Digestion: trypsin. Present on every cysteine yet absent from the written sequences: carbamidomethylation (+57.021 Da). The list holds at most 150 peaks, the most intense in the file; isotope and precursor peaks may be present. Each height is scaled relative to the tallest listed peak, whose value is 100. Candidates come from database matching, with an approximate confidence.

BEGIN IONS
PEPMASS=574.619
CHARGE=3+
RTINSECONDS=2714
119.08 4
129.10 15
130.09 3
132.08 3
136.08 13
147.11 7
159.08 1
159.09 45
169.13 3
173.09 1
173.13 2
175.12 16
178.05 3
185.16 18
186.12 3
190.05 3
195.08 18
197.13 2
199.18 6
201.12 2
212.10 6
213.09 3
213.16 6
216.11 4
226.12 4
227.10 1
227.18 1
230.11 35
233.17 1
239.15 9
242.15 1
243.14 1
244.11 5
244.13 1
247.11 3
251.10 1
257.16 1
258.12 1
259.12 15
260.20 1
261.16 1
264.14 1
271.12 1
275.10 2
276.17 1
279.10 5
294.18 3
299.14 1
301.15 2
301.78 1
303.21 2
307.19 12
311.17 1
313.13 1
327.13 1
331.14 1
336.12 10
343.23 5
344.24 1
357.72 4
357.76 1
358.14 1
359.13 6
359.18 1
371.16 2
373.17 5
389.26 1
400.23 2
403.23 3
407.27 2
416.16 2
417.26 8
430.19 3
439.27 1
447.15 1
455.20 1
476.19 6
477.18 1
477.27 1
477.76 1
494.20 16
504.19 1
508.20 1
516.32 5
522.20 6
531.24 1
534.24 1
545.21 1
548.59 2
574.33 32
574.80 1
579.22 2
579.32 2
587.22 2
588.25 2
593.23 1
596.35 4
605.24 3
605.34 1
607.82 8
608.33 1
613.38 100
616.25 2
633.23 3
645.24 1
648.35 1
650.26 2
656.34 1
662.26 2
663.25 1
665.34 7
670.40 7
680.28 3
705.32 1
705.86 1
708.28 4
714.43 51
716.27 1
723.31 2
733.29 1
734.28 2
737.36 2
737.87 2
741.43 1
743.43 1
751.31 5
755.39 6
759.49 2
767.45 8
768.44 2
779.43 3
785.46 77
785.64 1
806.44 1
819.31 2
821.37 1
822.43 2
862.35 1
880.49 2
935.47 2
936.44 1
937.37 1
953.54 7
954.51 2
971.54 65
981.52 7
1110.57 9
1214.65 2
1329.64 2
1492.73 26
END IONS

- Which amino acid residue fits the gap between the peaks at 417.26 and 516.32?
  The difference is 99.06, which corresponds to valine (V), residue mass 99.07.

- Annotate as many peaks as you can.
  175.12 (y1), 303.21 (y2), 417.26 (y3), 516.32 (y4), 613.38 (y5), 307.19 (y5(2+)), 714.43 (y6), 357.72 (y6(2+)), 785.46 (y7), 971.54 (y8), 579.32 (y9(2+)), 1214.65 (y10), 607.82 (y10(2+)), 665.34 (y11(2+)), 1492.73 (y12), 230.11 (b2), 508.20 (b4), 751.31 (b6), 400.23 (y3-NH3), 596.35 (y5-NH3), 767.45 (y7-H2O), 768.44 (y7-NH3), 953.54 (y8-H2O), 954.51 (y8-NH3), 477.27 (y8-H2O(2+)), 477.76 (y8-NH3(2+)), 656.34 (y11-H2O(2+)), 737.87 (y12-H2O(2+)), 212.10 (b2-H2O), 213.09 (b2-NH3), 733.29 (b6-H2O), 734.28 (b6-NH3), 723.31 (a6), 169.13 (int PV-CO), 173.09 (int AT), 197.13 (int PV), 216.11 (int GW-CO), 243.14 (int NK), 244.11 (int GW), 251.10 (int YD-CO), 258.12 (int WA), 279.10 (int YD), 311.17 (int PVN), 336.12 (int YDG), 373.17 (int WW), 430.19 (int GWW), 439.27 (int PVNK), 522.20 (int YDGW), 545.21 (int DGWW), 136.08 (Imm-Y), 159.09 (Imm-W), 608.33 (y10(2+) M+1)

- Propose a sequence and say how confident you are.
  TQYDGWWATPVNKR (firm)

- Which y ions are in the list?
  y1, y2, y3, y4, y5, y6, y7, y8, y9, y10, y11 and y12.

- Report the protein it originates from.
  Zn(2)-C6 fungal-type domain-containing protein (SMACR_00222, A0A8S9A802), residues 169 to 182.

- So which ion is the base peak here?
  For m/z 613.38, the assignment is y5: the last 5 residues (PVNKR), charge 1+.